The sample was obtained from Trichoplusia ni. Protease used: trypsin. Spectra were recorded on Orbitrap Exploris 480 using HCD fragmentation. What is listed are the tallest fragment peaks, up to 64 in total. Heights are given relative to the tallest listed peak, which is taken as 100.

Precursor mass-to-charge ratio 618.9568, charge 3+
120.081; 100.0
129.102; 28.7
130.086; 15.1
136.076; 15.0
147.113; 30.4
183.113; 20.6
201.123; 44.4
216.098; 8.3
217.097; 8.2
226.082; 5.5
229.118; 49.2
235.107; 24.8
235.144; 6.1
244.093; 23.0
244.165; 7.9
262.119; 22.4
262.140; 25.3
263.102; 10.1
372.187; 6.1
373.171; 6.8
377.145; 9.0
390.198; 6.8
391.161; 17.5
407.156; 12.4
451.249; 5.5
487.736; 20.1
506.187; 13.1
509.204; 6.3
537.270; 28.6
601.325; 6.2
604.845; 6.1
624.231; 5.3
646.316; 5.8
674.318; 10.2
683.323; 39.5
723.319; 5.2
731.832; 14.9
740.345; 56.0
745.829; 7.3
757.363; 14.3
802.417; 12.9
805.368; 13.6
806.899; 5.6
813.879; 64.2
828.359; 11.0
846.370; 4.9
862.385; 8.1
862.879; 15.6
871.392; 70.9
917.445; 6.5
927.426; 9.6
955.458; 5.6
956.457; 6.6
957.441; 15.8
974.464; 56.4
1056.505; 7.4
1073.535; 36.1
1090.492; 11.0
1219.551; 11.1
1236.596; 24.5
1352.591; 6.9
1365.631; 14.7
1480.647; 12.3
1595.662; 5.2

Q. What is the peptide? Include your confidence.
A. IDFNEYVGDRGAQQDK
Match confidence: 99%

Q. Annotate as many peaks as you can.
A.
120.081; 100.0 F immonium
129.102; 28.7 y1-H2O
130.086; 15.1 y1-NH3
136.076; 15.0 Y immonium
147.113; 30.4 y1
183.113; 20.6 n/a
201.123; 44.4 a2
216.098; 8.3 int(NE-CO)
217.097; 8.2 n/a
226.082; 5.5 int(NE-H2O)
229.118; 49.2 b2
235.107; 24.8 int(DF-CO)
235.144; 6.1 n/a
244.093; 23.0 int(NE)
244.165; 7.9 n/a
262.119; 22.4 int(FN)
262.140; 25.3 y2
263.102; 10.1 int(DF)
372.187; 6.1 y3-H2O
373.171; 6.8 y3-NH3
377.145; 9.0 int(DFN)
390.198; 6.8 y3
391.161; 17.5 int(FNE)
407.156; 12.4 int(NEY)
451.249; 5.5 n/a
487.736; 20.1 y9^2+
506.187; 13.1 int(DFNE)
509.204; 6.3 n/a
537.270; 28.6 y10^2+
601.325; 6.2 n/a
604.845; 6.1 n/a
624.231; 5.3 n/a
646.316; 5.8 y6
674.318; 10.2 y12-H2O^2+
683.323; 39.5 y12^2+
723.319; 5.2 n/a
731.832; 14.9 y13-NH3^2+
740.345; 56.0 y13^2+
745.829; 7.3 n/a
757.363; 14.3 n/a
802.417; 12.9 y7
805.368; 13.6 y14-NH3^2+
806.899; 5.6 n/a
813.879; 64.2 y14^2+
828.359; 11.0 n/a
846.370; 4.9 b15-NH3^2+
862.385; 8.1 y15-H2O^2+
862.879; 15.6 y15-NH3^2+
871.392; 70.9 y15^2+
917.445; 6.5 y8
927.426; 9.6 n/a
955.458; 5.6 n/a
956.457; 6.6 y9-H2O
957.441; 15.8 y9-NH3
974.464; 56.4 y9
1056.505; 7.4 y10-NH3
1073.535; 36.1 y10
1090.492; 11.0 n/a
1219.551; 11.1 n/a
1236.596; 24.5 y11
1352.591; 6.9 n/a
1365.631; 14.7 y12
1480.647; 12.3 n/a
1595.662; 5.2 n/a

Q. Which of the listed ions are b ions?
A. b2.

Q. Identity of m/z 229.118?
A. At m/z 229.118: b2, corresponding to the first 2 residues (ID), charge 1+.

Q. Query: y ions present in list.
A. y1, y2, y3, y6, y7, y8, y9, y10, y11, y12, y13, y14 and y15.